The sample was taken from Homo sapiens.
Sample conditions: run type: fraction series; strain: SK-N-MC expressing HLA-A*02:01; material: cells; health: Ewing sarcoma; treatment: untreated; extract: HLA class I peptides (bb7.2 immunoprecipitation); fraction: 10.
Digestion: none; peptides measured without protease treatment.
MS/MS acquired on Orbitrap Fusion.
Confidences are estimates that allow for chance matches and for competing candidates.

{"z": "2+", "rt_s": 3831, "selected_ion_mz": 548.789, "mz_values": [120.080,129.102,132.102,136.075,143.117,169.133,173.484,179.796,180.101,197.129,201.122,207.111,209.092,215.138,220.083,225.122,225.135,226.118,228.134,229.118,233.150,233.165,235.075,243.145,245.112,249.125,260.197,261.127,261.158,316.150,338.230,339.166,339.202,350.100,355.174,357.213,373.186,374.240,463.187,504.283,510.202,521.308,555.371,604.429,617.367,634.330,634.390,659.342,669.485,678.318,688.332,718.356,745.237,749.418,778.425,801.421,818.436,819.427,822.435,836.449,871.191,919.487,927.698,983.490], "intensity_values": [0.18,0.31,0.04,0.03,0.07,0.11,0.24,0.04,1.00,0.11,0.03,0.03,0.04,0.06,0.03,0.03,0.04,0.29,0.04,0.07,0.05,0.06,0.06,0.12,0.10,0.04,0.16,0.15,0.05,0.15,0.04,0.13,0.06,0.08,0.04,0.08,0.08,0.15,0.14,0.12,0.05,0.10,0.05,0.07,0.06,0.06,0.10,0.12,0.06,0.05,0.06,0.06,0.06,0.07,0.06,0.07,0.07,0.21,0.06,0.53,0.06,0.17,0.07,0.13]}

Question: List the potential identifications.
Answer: LM[Oxidation]SDLFNKL [high, 99%]

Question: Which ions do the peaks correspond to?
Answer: {"132.102": "y1", "260.197": "y2", "374.240": "y3", "521.308": "y4", "261.158": "y4^2", "634.390": "y5", "749.418": "y6", "836.449": "y7", "983.490": "y8", "261.127": "b2", "463.187": "b4", "357.213": "y3-NH3", "504.283": "y4-NH3", "617.367": "y5-NH3", "818.436": "y7-H2O", "819.427": "y7-NH3", "919.487": "y8-CH4SO", "197.129": "b2-CH4SO", "659.342": "b6-CH4SO", "316.150": "int. SDL", "350.100": "int. M[Oxidation]SD", "120.080": "Imm-F"}

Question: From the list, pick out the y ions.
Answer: y1, y2, y3, y4, y5, y6, y7 and y8.

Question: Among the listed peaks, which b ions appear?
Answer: b2 and b4.

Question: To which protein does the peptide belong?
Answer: WASH complex subunit 1 (WASHC1, A8K0Z3), residues 408 to 416; it is shared, with other genes numbering 4.

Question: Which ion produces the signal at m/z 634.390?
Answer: The annotation at m/z 634.390 is y5, which stands for the last 5 residues (LFNKL), charge 1+.